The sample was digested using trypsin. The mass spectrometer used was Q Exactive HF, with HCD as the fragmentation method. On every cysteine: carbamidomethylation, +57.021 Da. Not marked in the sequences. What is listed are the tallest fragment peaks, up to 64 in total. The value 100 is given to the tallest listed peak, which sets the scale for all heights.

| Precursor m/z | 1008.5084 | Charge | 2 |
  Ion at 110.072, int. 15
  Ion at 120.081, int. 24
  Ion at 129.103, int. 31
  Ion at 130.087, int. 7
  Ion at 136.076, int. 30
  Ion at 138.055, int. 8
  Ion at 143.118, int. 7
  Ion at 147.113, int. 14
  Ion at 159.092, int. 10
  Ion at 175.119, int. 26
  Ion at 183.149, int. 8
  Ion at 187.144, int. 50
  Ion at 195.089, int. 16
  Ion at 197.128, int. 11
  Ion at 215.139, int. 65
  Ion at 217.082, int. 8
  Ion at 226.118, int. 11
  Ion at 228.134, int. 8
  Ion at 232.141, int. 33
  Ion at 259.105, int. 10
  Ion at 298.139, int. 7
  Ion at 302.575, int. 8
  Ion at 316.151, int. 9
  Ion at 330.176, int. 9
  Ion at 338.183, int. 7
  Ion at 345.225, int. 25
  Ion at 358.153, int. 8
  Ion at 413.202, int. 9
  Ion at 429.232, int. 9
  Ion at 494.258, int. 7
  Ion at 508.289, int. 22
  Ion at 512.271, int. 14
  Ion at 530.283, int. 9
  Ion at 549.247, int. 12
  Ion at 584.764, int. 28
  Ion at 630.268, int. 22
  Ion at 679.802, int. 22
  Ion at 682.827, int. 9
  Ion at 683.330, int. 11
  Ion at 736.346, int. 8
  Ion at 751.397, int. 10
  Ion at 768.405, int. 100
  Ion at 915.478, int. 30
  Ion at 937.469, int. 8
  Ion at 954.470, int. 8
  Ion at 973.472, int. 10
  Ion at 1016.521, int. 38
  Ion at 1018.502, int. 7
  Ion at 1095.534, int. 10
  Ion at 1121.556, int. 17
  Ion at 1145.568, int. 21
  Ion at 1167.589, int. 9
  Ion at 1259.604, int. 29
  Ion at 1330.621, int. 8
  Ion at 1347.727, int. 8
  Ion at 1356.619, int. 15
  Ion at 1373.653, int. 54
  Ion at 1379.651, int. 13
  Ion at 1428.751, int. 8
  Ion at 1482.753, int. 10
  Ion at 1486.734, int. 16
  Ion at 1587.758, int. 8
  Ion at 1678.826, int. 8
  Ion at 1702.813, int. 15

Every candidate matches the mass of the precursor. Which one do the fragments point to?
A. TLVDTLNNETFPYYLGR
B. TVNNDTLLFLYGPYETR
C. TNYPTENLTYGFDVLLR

Select A (TLVDTLNNETFPYYLGR).

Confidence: confident
Peak labels:
175.12: y1
232.14: y2
345.23: y3
508.29: y4
768.41: y6
915.48: y7
1016.52: y8
1145.57: y9
1259.60: y10
1373.65: y11
1486.73: y12
1702.81: y14
215.14: b2
429.23: b4
530.28: b5
1356.62: y11-NH3
197.13: b2-H2O
512.27: b5-H2O
187.14: a2
217.08: DT internal
228.13: LN internal
298.14: VDT-H2O internal
316.15: VDT internal
120.08: immonium F
136.08: immonium Y